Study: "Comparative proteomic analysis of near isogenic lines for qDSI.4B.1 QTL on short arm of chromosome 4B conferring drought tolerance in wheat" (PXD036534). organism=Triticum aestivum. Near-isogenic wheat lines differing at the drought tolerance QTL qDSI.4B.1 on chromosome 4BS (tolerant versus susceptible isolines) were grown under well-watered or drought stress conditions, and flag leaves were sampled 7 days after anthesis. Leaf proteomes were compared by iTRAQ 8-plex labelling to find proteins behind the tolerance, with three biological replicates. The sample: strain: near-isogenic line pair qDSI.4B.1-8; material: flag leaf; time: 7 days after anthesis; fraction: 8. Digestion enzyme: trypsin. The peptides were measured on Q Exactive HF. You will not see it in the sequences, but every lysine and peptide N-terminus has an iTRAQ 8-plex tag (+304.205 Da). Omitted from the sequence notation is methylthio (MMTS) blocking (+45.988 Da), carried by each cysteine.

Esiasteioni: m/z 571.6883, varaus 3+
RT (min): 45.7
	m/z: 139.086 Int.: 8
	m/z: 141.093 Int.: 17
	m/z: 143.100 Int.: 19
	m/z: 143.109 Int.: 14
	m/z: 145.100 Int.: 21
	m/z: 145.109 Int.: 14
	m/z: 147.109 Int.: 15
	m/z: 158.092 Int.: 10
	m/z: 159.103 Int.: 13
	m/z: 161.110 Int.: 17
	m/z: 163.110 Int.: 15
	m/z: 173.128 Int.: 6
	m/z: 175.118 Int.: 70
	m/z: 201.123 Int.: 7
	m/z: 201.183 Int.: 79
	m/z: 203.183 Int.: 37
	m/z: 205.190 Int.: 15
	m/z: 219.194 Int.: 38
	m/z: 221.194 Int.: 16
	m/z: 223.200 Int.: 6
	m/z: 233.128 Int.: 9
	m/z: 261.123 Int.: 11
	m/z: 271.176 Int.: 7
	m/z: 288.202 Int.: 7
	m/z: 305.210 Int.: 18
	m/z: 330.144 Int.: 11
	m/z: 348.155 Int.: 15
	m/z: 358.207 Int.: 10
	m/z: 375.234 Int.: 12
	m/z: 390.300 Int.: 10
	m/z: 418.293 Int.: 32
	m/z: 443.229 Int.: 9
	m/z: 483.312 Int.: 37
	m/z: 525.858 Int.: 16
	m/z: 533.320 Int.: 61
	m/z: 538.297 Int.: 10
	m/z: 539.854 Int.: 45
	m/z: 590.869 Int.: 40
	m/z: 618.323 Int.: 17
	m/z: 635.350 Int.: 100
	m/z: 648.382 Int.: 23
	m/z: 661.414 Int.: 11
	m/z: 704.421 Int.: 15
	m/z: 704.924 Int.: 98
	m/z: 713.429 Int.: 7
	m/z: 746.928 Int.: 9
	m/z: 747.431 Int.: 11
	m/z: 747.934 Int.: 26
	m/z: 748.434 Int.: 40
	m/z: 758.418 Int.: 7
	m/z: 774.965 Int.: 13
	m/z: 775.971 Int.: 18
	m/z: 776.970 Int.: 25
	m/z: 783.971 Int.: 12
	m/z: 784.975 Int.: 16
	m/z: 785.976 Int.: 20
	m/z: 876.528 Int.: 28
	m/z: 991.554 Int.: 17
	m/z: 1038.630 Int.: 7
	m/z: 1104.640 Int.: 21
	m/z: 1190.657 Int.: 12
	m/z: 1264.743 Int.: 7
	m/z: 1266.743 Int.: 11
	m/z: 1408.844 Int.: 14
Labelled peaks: 175.118 = y_1 +R, 288.202 = y_2 +I, 375.234 = y_3 +S, 538.297 = y_4 +Y, 635.350 = y_5 +P, 748.434 = y_6 +L, 590.869 = y_7++ +K, 648.382 = y_8++ +D, 418.293 = b_1 +I, 533.320 = b_2 +D, 483.312 = b_3++ +K, 539.854 = b_4++ +L, 713.429 = b_7++ +PYS, 158.092 = y_1-NH3, 271.176 = y_2-NH3, 358.207 = y_3-NH3, 618.323 = y_5-NH3, 704.421 = b_7-H2O++, 390.300 = a_1, 173.128 = int(SI-CO), 201.123 = int(SI), 233.128 = int(PY-CO), 261.123 = int(PY), 330.144 = int(PYS-H2O), 348.155 = int(PYS), 661.414 = int(DKL), 305.210 = tag ion
Ranked matches:
1. IDKLPYSIR	99%
Mods: only the fixed ones
Elemental formula: C65[13C]14H133N19[15N]2O20
Explained intensity: 46%
Cleavages seen: 8 of 8
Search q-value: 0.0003
Precursor neutral mass: 1712.043 Da
Order not shown by the fragments: none